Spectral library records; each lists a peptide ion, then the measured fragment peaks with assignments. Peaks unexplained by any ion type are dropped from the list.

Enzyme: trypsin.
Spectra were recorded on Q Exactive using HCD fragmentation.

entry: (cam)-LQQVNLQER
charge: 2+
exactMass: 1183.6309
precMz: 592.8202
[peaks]
84.045:4 [immonium E-H2O] 86.097:52 [immonium L/I] 101.071:9 [immonium Q] 143.117:100 [a1] 171.112:5 [b1]
175.118:23 [y1] 271.174:7 [a2] 299.170:29 [b2] 427.229:13 [b3] 432.217:9 [y3]
498.761:12 [y8-H2O^2] 545.298:6 [y4] 584.303:6 [prec-NH3^2] 584.805:6 [prec-NH3^2 iso1] 659.343:28 [y5]
758.410:26 [y6] 869.444:10 [y7-NH3] 886.468:68 [y7] 997.502:14 [y8-NH3] 1014.526:22 [y8]
Chance of being right: 90%

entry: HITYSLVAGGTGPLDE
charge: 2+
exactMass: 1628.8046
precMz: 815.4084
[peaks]
127.086:9 [GP-CO internal] 136.075:36 [immonium Y] 148.060:11 [y1] 155.081:27 [GP internal] 183.148:33 [PL-CO internal]
186.087:10 [AGG internal] 201.122:23 [SL internal] 211.143:25 [PL internal] 223.154:34 [a2] 229.117:24 [LD internal]
245.075:12 [y2-H2O] 251.149:52 [b2] 263.085:36 [y2] 268.164:24 [GPL internal] 326.170:44 [PLD internal]
352.197:14 [b3] 383.191:51 [GPLD internal] 473.222:100 [y4] 497.243:11 [b4-H2O] 515.261:14 [b4]
530.243:71 [y5] 541.785:12 [b11-H2O^2] 570.294:44 [b12-H2O^2] 602.289:26 [b5] 631.289:19 [y6]
687.383:19 [a6] 697.363:39 [b6-H2O] 715.374:56 [b6] 727.319:18 [y8-H2O] 745.331:37 [y8]
796.433:20 [b7-H2O] 798.353:18 [y9-H2O] 806.398:11 [prec-H2O^2] 867.469:15 [b8-H2O] 885.477:68 [b8]
915.437:11 [y10] 924.491:11 [b9-H2O] 942.501:24 [b9] 999.526:25 [b10] 1082.562:15 [b11-H2O]
1100.571:30 [b11] 1139.579:29 [b12-H2O] 1157.587:44 [b12] 1367.729:10 [b14]
Chance of being right: 99%

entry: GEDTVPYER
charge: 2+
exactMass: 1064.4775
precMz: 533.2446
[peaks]
74.060:2 [immonium T] 84.044:1 [immonium E-H2O] 102.055:3 [immonium E] 159.075:22 [a2] 173.127:1 [TV-CO internal]
175.118:10 [y1] 183.112:2 [TV-H2O internal] 187.070:21 [b2] 189.086:3 [DT-CO internal] 199.070:3 [DT-H2O internal]
201.122:2 [TV internal] 217.080:7 [DT internal] 282.641:3 [y4^2] 284.085:1 [b3-H2O] 302.096:8 [b3]
304.158:1 [y2] 385.133:14 [b4-H2O] 403.143:8 [b4] 484.204:7 [b5-H2O] 547.249:4 [y4-NH3]
564.274:100 [y4] 663.342:12 [y5] 764.386:12 [y6] 879.414:21 [y7]
Chance of being right: 99%

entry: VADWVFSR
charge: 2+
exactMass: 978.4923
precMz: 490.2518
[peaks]
72.081:100 [immonium V] 88.040:1 [immonium D] 112.087:2 [immonium R-NH3] 120.080:9 [immonium F] 143.117:36 [a2]
158.091:3 [y1-NH3] 159.077:1 [AD-CO internal] 159.091:9 [immonium W] 171.112:29 [b2] 175.118:13 [y1]
187.070:1 [AD internal] 245.122:1 [y2-NH3] 262.149:4 [y2] 286.137:11 [b3] 339.171:2 [y5-NH3^2]
373.146:1 [ADW internal] 392.190:3 [y3-NH3] 409.217:18 [y3] 481.245:1 [prec-H2O^2] 508.285:25 [y4]
677.331:1 [y5-NH3] 694.364:26 [y5] 809.389:38 [y6] 880.426:18 [y7]
Chance of being right: 99%

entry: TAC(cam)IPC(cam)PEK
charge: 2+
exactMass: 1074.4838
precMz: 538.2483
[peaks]
84.045:5 [immonium E-H2O] 84.081:12 [immonium K-NH3] 86.097:23 [immonium L/I] 102.055:3 [immonium E] 129.102:18 [y1-H2O]
130.086:3 [y1-NH3] 133.042:44 [immonium C(cam)] 145.096:51 [a2] 147.112:8 [y1] 155.081:11 [b2-H2O]
173.091:32 [b2] 232.072:6 [AC(cam) internal] 246.126:30 [C(cam)I-CO internal] 258.089:10 [PC(cam) internal] 274.121:8 [C(cam)I internal]
305.126:2 [a3] 333.121:27 [b3] 355.195:12 [y3-H2O] 373.206:37 [y3] 418.207:4 [a4]
446.205:2 [b4] 452.201:2 [y7^2] 484.181:4 [PC(cam)PE internal] 533.235:7 [y4] 630.288:100 [y5]
743.372:20 [y6] 886.373:2 [y7-NH3] 903.402:26 [y7]
Chance of being right: 99%